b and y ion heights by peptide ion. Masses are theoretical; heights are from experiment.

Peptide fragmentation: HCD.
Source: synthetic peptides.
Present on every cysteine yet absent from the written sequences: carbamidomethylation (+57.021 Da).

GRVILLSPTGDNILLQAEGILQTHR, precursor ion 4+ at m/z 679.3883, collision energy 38
739.482 <100%> <b7+>,
539.366 <90%> <b5+>,
652.450 <82%> <b6+>,
824.474 <81%> <y7+>,
1024.553 <74%> <y9+>,
654.368 <61%> <y5+>,
953.516 <44%> <y8+>,
1152.612 <41%> <y10+>,
541.284 <36%> <y4+>,
413.226 <34%> <y3+>,
1265.696 <30%> <y11+>,
426.282 <30%> <b4+>,
175.119 <29%> <y1+>,
1378.780 <25%> <y12+>,
312.178 <19%> <y2+>,
767.452 <13%> <y6+>,
633.352 <11%> <y11++>,
1223.674 <8%> <b12+>,
512.780 <8%> <y9++>,
412.741 <8%> <y7++>,
689.894 <8%> <y12++>,
988.532 <7%> <y18++>,
1109.631 <7%> <b11+>,
327.688 <7%> <y5++>,
576.810 <5%> <y10++>,
214.130 <5%> <b2+>,
181.100 <4%> <y4+++>,
477.262 <4%> <y8++>,
659.357 <3%> <y18+++>,
270.187 <3%> <b5++>,
207.116 <3%> <y3++>

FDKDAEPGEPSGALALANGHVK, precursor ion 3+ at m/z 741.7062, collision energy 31
809.463 <100%> <y8+>,
706.304 <85%> <b6+>,
738.426 <81%> <y7+>,
625.342 <78%> <y6+>,
989.421 <75%> <b9+>,
617.849 <56%> <y13++>,
147.113 <47%> <y1+>,
922.547 <43%> <y9+>,
759.407 <40%> <y16++>,
554.305 <35%> <y5+>,
1234.690 <32%> <y13+>,
651.286 <29%> <b13++>,
860.378 <25%> <b8+>,
577.262 <20%> <b5+>,
1137.637 <18%> <y12+>,
506.225 <17%> <b4+>,
1301.564 <15%> <b13+>,
440.262 <15%> <y4+>,
495.214 <13%> <b9++>,
892.429 <13%> <b18++>,
993.584 <12%> <y10+>,
383.240 <11%> <y3+>,
707.828 <11%> <b14++>,
743.346 <10%> <b15++>,
525.806 <10%> <y11++>,
246.181 <9%> <y2+>,
461.777 <9%> <y9++>

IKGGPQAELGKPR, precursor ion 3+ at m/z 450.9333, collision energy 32
555.307 <100%> <y11++>,
457.288 <91%> <y4+>,
619.354 <69%> <y12++>,
570.372 <60%> <y5+>,
498.285 <50%> <y9++>,
770.452 <49%> <y7+>,
699.415 <49%> <y6+>,
272.172 <42%> <y2+>,
526.796 <20%> <y10++>,
175.119 <19%> <y1+>,
242.186 <15%> <b2+>,
285.690 <13%> <y5++>,
581.341 <11%> <b6+>,
781.420 <10%> <b8+>,
898.510 <9%> <y8+>,
652.378 <8%> <b7+>,
400.267 <7%> <y3+>,
449.759 <5%> <y8++>,
385.730 <5%> <y7++>

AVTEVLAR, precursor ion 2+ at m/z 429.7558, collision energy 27
688.399 <100%> <y6+>,
458.309 <44%> <y4+>,
171.113 <29%> <b2+>,
587.351 <23%> <y5+>,
359.240 <18%> <y3+>,
344.703 <8%> <y6++>,
246.156 <7%> <y2+>,
175.119 <5%> <y1+>,
272.160 <5%> <b3+>,
401.203 <2%> <b4+>,
787.467 <1%> <y7+>,
500.271 <1%> <b5+>,
394.237 <1%> <y7++>,
229.658 <1%> <y4++>,
613.356 <1%> <b6+>,
294.179 <1%> <y5++>

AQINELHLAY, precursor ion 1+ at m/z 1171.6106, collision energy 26
919.500 <100%> <b8+>,
990.537 <76%> <b9+>,
806.416 <62%> <b7+>,
503.261 <33%> <y4+>,
669.357 <10%> <b6+>,
616.345 <8%> <y5+>,
556.273 <8%> <b5+>,
859.431 <6%> <y7+>,
972.515 <5%> <y8+>,
745.388 <3%> <y6+>,
313.187 <1%> <b3+>,
200.103 <1%> <b2+>,
366.202 <1%> <y3+>,
427.230 <1%> <b4+>,
1100.573 <1%> <y9+>

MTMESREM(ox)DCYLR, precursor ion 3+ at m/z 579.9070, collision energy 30
753.313 <100%> <y11++>,
803.837 <78%> <y12++>,
687.792 <39%> <y10++>,
623.271 <30%> <y9++>,
233.095 <23%> <b2+>,
611.297 <13%> <y4+>,
175.119 <6%> <y1+>,
726.324 <2%> <y5+>,
1002.402 <2%> <y7+>

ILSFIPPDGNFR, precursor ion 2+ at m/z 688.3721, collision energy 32
802.384 <100%> <y7+>,
401.696 <22%> <y7++>,
493.252 <20%> <y4+>,
227.175 <15%> <b2+>,
461.276 <12%> <b4+>,
1149.569 <11%> <y10+>,
314.207 <8%> <b3+>,
705.331 <8%> <y6+>,
915.468 <7%> <y8+>,
608.279 <6%> <y5+>,
1062.537 <3%> <y9+>,
353.169 <3%> <y6++>,
175.119 <1%> <y1+>,
574.360 <1%> <b5+>,
322.187 <1%> <y2+>,
1262.653 <1%> <y11+>,
458.238 <1%> <y8++>,
436.230 <1%> <y3+>

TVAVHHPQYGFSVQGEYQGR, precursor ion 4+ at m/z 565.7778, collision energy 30
709.326 <100%> <y6+>,
662.825 <61%> <b12++>,
523.262 <59%> <y4+>,
619.309 <40%> <b11++>,
837.385 <27%> <y7+>,
545.775 <26%> <b10++>,
272.160 <25%> <b3+>,
232.140 <25%> <y2+>,
360.199 <22%> <y3+>,
201.123 <18%> <b2+>,
652.305 <15%> <y5+>,
712.359 <14%> <b13++>,
517.264 <11%> <b9++>,
175.119 <9%> <y1+>,
870.458 <8%> <b8+>,
419.196 <7%> <y7++>,
1033.521 <5%> <b9+>,
634.304 <4%> <b17+++>,
262.135 <4%> <y4++>

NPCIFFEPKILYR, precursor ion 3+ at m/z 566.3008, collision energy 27
606.842 <100%> <y9++>,
395.253 <90%> <y6++>,
743.400 <80%> <y11++>,
663.384 <74%> <y10++>,
533.308 <51%> <y8++>,
789.498 <30%> <y6+>,
564.350 <22%> <y4+>,
791.926 <20%> <y12++>,
451.266 <18%> <y3+>,
212.103 <11%> <b2+>,
918.541 <9%> <y7+>,
372.134 <8%> <b3+>,
692.445 <7%> <y5+>,
459.774 <7%> <y7++>,
1212.678 <5%> <y9+>,
908.397 <5%> <b7+>,
1065.609 <5%> <y8+>,
175.119 <5%> <y1+>,
485.218 <3%> <b4+>,
779.354 <2%> <b6+>,
632.286 <2%> <b5+>,
338.182 <1%> <y2+>